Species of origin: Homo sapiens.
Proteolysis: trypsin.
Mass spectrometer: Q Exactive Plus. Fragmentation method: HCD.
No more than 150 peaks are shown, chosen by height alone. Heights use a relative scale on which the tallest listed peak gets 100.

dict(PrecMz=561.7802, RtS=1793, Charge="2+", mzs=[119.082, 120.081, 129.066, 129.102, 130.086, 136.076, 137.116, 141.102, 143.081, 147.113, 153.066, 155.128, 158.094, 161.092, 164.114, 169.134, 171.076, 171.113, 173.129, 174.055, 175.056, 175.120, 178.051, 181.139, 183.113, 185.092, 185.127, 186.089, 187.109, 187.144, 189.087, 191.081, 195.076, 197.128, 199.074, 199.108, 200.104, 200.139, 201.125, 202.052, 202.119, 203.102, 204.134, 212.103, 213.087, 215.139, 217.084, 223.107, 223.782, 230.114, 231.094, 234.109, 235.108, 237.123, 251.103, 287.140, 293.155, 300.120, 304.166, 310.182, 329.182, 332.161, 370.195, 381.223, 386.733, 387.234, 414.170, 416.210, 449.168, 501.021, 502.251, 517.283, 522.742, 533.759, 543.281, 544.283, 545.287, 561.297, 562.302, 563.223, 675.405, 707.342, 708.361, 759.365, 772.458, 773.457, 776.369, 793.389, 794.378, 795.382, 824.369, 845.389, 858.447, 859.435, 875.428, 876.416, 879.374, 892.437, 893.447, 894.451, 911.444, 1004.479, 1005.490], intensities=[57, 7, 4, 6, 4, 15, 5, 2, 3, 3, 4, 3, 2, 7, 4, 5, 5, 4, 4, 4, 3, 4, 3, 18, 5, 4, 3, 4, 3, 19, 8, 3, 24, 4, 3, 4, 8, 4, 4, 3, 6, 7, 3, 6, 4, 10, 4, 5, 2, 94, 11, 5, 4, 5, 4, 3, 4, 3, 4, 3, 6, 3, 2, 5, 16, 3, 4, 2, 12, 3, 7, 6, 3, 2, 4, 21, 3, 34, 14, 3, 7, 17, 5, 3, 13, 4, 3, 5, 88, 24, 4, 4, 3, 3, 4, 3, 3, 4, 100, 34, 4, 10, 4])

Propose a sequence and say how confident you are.
TQVSYYAER(+6.02) - confident, 99%

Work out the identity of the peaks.
y1 = 181.139 | y2 = 310.182 | y3 = 381.223 | y4 = 544.283 | y5 = 707.342 | y6 = 794.378 | y7 = 893.447 | b2 = 230.114 | b3 = 329.182 | b4 = 416.210 | y1-NH3 = 164.114 | y2-NH3 = 293.155 | y6-H2O = 776.369 | y7-H2O = 875.428 | y7-NH3 = 876.416 | y8-NH3 = 1004.479 | y8-H2O^2+ = 502.251 | b2-H2O = 212.103 | b2-NH3 = 213.087 | a2 = 202.119 | VS internal = 187.109 | SY-CO internal = 223.107 | YA internal = 235.108 | SY internal = 251.103 | imm Y = 136.076 | y4 iso1 = 545.287 | y6 iso1 = 795.382 | y7 iso1 = 894.451 | y8-NH3 iso1 = 1005.490

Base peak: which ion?
m/z 893.447 is due to y7, that is, the last 7 residues (VSYYAER), charge 1+.

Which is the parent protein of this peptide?
Inositol polyphosphate-4-phosphatase type I A (INPP4A, Q96PE3), residues 423 to 431.